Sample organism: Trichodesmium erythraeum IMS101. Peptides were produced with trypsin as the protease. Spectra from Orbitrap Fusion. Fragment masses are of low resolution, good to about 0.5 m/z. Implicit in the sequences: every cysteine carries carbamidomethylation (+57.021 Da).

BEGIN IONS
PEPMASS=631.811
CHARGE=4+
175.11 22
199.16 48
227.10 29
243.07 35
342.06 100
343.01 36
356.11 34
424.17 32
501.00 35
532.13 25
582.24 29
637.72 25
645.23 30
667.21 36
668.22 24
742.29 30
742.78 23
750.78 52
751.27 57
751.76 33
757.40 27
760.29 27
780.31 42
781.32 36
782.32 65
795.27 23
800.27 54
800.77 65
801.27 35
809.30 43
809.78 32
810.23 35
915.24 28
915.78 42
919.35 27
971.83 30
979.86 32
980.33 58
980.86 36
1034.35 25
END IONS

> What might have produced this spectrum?
ILNQIIDEFFQEDHHLNQDR
Confidence: almost certain, 99%

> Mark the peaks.
y1 175.11 | a2 199.16 | b2 227.10 | y4 532.13 | b5 582.24 | y10-NH3^2+ or y10-H2O^2+ 637.72 | y5 645.23 | y6 782.32 | y14^2+ 915.78 | y7 919.35 | y15^2+ 971.83 | y8 1034.35

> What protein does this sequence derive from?
Acid phosphatase/vanadium-dependent haloperoxidase related (Tery_4174, Q10X44), residues 102 to 121.

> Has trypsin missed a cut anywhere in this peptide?
No missed cleavages.

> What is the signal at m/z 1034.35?
The ion y8 gives the peak at m/z 1034.35; it corresponds to the last 8 residues (DHHLNQDR), charge 1+.

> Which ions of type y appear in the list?
y1, y4, y5, y6, y7, y8, y14 and y15.